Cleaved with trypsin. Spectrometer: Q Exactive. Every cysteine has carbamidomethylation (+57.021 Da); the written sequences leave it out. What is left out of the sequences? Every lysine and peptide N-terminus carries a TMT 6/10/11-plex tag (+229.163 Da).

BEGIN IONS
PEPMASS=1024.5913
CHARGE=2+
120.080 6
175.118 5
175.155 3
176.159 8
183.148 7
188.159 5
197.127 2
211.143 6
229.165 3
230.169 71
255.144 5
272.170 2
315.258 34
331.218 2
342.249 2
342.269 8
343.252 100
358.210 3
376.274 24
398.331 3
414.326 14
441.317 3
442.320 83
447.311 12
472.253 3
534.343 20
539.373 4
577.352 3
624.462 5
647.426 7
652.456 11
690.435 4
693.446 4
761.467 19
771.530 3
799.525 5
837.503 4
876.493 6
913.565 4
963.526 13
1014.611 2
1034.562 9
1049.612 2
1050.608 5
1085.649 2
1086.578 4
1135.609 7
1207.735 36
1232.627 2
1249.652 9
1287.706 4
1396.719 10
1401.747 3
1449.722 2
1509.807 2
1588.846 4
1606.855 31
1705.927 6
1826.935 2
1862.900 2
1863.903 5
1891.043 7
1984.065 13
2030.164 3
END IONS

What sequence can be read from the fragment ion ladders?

The precursor at m/z 1024.5913, charge 2+, has a neutral mass of 2047.168 Da.

y-ion ladder, read starting at the C-terminus, from H2O plus a proton (19.018):
y1 376.274: +357.256 = K(+229.16)
y2 447.311: +71.037 = A
y3 534.343: +87.032 = S
y4 647.426: +113.083 = L/I
y5 761.467: +114.041 = N
y6 876.493: +115.026 = D
y7 963.526: +87.033 = S
y8 1034.562: +71.036 = A
y9 1135.609: +101.047 = T
y10 1249.652: +114.043 = N
y11 1396.719: +147.067 = F
y12 1509.807: +113.088 = L/I
y13 1606.855: +97.048 = P
y14 1705.927: +99.072 = V
From the final y ion to the whole peptide (MH+): 342.25 = L/I with the terminal +229.16

The b series goes from the N-terminus, and its starting value is a proton (1.007):
b1 343.252: +342.245 = L/I with the terminal +229.16
b2 442.320: +99.068 = V
b3 539.373: +97.053 = P
b4 652.456: +113.083 = L/I
b5 799.525: +147.069 = F
b6 913.565: +114.040 = N
b7 1014.611: +101.046 = T
b8 1085.649: +71.038 = A
b10 1287.706: +202.057 = a mass that would fit D + S
b11 1401.747: +114.041 = N

So the match is IVPIFNTASDNLSAK, and its mass works out to 2047.172 Da. The steps do not tell L from I, so the letters chosen there are not shown by the ladders.

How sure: almost certain
Assignments:
343.252  b1
442.320  b2
230.169  tag ion
315.258  a1
1606.855  y13
376.274  y1
534.343  y3
761.467  y5
414.326  a2
963.526  y7
447.311  y2
652.456  b4
1396.719  y11
1034.562  y8
1249.652  y10
183.148  PI-CO internal
1135.609  y9
647.426  y4
120.080  imm F
211.143  PI internal
1705.927  y14
876.493  y6
799.525  b5
624.462  a4
1287.706  b10
539.373  b3
913.565  b6
1588.846  y13-H2O
358.210  PIF internal
472.253  PIFN internal
1401.747  b11
771.530  a5
1014.611  b7
197.127  VP internal
1085.649  b8
1232.627  y10-NH3
1509.807  y12